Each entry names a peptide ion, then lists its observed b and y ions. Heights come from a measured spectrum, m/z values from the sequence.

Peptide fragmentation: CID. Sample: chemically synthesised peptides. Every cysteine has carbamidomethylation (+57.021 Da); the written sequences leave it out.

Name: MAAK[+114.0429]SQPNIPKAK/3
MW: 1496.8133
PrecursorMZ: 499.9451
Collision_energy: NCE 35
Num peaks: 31
203.085 14 b2
218.150 2 y2
222.152 2 y4^2
258.634 2 b4^2
274.122 8 b3
302.150 3 b5^2
335.716 2 y6^2
346.245 1 y3
366.179 7 b6^2
384.242 68 y7^2
414.705 4 b7^2
443.298 71 y4
448.272 5 y8^2
471.727 18 b8^2
491.788 25 y9^2
516.260 10 b4
528.269 20 b9^2
556.382 12 y5
576.795 2 b10^2
603.292 5 b5
612.857 34 y10^2
640.843 3 b11^2
648.375 96 y11^2
670.425 8 y6
676.361 4 b12^2
683.894 100 y12^2
731.350 24 b6
767.477 38 y7
942.446 4 b8
982.568 1 y9
1055.530 1 b9

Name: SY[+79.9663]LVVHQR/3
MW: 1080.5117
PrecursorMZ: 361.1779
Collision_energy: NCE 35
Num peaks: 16
175.119 6 y1
220.622 36 y3^2
270.156 27 y4^2
303.178 77 y2
319.690 28 y5^2
331.069 31 b2
376.232 100 y6^2
390.178 11 b6^2
440.236 43 y3
444.153 10 b3
454.207 2 b7^2
497.747 63 y7^2
539.305 24 y4
543.221 21 b4
638.373 3 y5
642.290 4 b5

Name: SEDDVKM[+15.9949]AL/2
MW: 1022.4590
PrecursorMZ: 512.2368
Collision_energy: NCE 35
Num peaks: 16
203.139 8 y2
217.082 42 b2
332.109 16 b3
350.174 10 y3
404.199 2 y7^2
411.171 9 b7^2
447.136 32 b4
468.721 1 y8^2
478.269 65 y4
546.204 34 b5
577.338 22 y5
674.299 7 b6
692.365 22 y6
807.392 100 y7
821.335 19 b7
892.372 47 b8

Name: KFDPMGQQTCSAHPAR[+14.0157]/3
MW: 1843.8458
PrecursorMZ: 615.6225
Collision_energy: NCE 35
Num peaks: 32
189.135 2 y1
247.645 2 y4^2
276.171 3 b2
283.164 2 y5^2
326.680 1 y6^2
357.224 20 y3
391.198 23 b3
402.689 1 b7^2
406.695 3 y7^2
457.219 3 y8^2
466.718 1 b8^2
494.283 11 y4
517.242 5 b9^2
521.248 3 y9^2
565.320 5 y5
585.278 4 y10^2
597.258 12 b10^2
652.353 7 y6
676.312 3 b6
679.309 2 y12^2
727.835 100 y13^2
744.822 12 b13^2
785.348 22 y14^2
804.371 2 b7
812.383 12 y7
828.867 1 b15^2
858.883 31 y15^2
913.431 4 y8
932.429 2 b8
1033.477 1 b9
1041.489 1 y9
1351.577 2 b12

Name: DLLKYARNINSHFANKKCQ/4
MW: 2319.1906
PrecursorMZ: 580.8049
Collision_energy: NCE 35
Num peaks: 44
226.451 1 y5^3
229.118 7 b2
307.107 3 y2
339.174 2 y5^2
342.202 2 b3
374.692 3 y6^2
430.753 3 b7^2
435.202 4 y3
448.226 15 y7^2
449.559 2 y11^3
470.297 3 b4
475.925 7 b12^3
487.775 3 b8^2
516.756 5 y8^2
524.948 10 b13^3
539.607 3 y13^3
544.317 9 b9^2
548.627 7 b14^3
560.272 5 y9^2
563.297 17 y4
586.641 2 b15^3
601.338 2 b10^2
617.293 14 y10^2
629.339 4 b16^3
633.361 3 b5
644.854 3 b11^2
660.339 47 y16^3
672.038 6 b17^3
673.835 4 y11^2
677.340 12 y5
698.034 100 y17^3
704.398 9 b6
713.383 32 b12^2
725.381 11 b18^3
730.857 4 y12^2
735.729 2 y18^3
748.377 17 y6
786.918 2 b13^2
822.436 2 b14^2
860.499 1 b7
879.458 3 b15^2
895.445 6 y7
925.958 3 y15^2
943.505 2 b16^2

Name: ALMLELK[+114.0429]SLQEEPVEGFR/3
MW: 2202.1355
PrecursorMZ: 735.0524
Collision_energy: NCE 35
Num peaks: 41
316.169 8 b3
322.187 2 y2
352.690 31 y6^2
379.209 18 y3
417.211 3 y7^2
429.253 7 b4
457.262 2 b7^2
481.733 6 y8^2
500.778 1 b8^2
508.251 19 y4
545.762 42 y9^2
557.320 4 b9^2
558.296 21 b5
602.304 20 y10^2
607.320 9 y5
621.350 21 b10^2
645.820 90 y11^2
671.380 29 b6
685.871 12 b11^2
704.373 100 y6
750.392 11 b12^2
766.889 32 y12^2
798.919 5 b13^2
823.431 21 y13^2
833.415 22 y7
848.453 4 b14^2
887.952 42 y14^2
912.974 3 b15^2
913.518 80 b7
941.485 3 b16^2
944.494 47 y15^2
962.458 28 y8
1000.550 13 b8
1010.014 74 y16^2
1015.019 2 b17^2
1066.556 1 y17^2
1090.516 5 y9
1113.634 16 b9
1241.692 6 b10
1370.735 3 b11
1499.777 7 b12

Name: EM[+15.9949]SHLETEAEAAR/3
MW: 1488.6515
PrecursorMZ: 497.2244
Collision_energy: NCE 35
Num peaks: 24
175.119 7 y1
223.622 2 y4^2
246.156 13 y2
259.140 23 y5^2
277.085 2 b2
317.193 54 y3
323.661 3 y6^2
372.155 5 b6^2
374.185 21 y7^2
422.679 3 b7^2
446.236 80 y4
487.200 38 b8^2
517.273 100 y5
522.719 15 b9^2
587.240 10 b10^2
607.294 11 y11^2
614.260 11 b5
622.759 3 b11^2
646.315 20 y6
680.812 2 y12^2
743.303 5 b6
747.363 16 y7
844.351 3 b7
973.393 3 b8

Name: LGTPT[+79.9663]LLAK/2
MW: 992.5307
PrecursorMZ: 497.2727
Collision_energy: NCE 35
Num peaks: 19
147.113 5 y1
171.113 8 b2
218.150 14 y2
272.160 43 b3
313.170 1 y5^2
331.234 9 y3
361.696 14 y6^2
369.213 8 b4
412.220 56 y7^2
440.731 3 y8^2
444.318 14 y4
550.227 1 b5
625.332 10 y5
663.311 2 b6
722.385 100 y6
776.395 3 b7
823.432 14 y7
847.432 4 b8
880.454 12 y8

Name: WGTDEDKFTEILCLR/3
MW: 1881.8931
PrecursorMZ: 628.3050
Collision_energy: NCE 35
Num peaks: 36
224.620 2 y3^2
244.108 6 b2
281.163 8 y4^2
288.203 9 y2
337.705 8 y5^2
345.156 4 b3
402.226 1 y6^2
448.234 76 y3
452.750 8 y7^2
460.183 6 b4
490.211 2 b8^2
526.284 7 y8^2
540.735 3 b9^2
561.318 100 y4
589.225 3 b5
590.331 7 y9^2
605.257 21 b10^2
647.845 23 y10^2
661.799 23 b11^2
674.402 51 y5
704.252 10 b6
712.366 17 y11^2
718.341 13 b12^2
769.880 17 y12^2
798.356 4 b13^2
803.444 30 y6
820.403 43 y13^2
832.347 6 b7
848.914 46 y14^2
854.898 2 b14^2
904.492 9 y7
979.416 4 b8
1051.560 3 y8
1080.463 3 b9
1209.506 6 b10
1322.590 2 b11

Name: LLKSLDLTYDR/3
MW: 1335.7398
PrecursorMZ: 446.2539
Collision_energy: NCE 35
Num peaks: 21
175.119 24 y1
227.175 25 b2
277.632 43 y4^2
290.146 27 y2
334.174 24 y5^2
335.710 20 b6^2
355.270 8 b3
391.688 6 y6^2
392.252 39 b7^2
453.209 100 y3
491.746 10 y8^2
524.308 10 b9^2
554.257 92 y4
555.386 78 b5
581.821 2 b10^2
612.335 16 y10^2
667.341 10 y5
670.413 41 b6
782.368 2 y6
783.497 24 b7
884.545 4 b8